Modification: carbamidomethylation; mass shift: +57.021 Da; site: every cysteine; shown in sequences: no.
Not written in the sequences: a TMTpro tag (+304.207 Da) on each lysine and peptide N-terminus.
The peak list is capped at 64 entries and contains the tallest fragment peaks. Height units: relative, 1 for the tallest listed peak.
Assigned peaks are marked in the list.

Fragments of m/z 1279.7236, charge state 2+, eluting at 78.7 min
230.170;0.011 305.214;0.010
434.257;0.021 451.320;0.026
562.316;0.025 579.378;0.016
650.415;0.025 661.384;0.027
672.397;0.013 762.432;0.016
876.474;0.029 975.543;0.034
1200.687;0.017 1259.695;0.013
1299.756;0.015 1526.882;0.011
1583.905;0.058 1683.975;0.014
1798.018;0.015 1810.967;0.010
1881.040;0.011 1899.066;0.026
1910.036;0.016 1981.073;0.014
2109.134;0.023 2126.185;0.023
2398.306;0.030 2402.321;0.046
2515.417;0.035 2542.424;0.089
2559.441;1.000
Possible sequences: no peptide assigned

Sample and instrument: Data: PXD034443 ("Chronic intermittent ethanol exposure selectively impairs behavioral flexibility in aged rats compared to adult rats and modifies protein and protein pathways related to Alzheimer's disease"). organism=Rattus norvegicus. Experimental condition: material: hippocampus; time: aged (70 weeks old at start); tmt mix: ethanol gavage and water gavage rats; fraction: 8. The protein sample was treated with trypsin for digestion. The spectra were recorded on Q Exactive HF.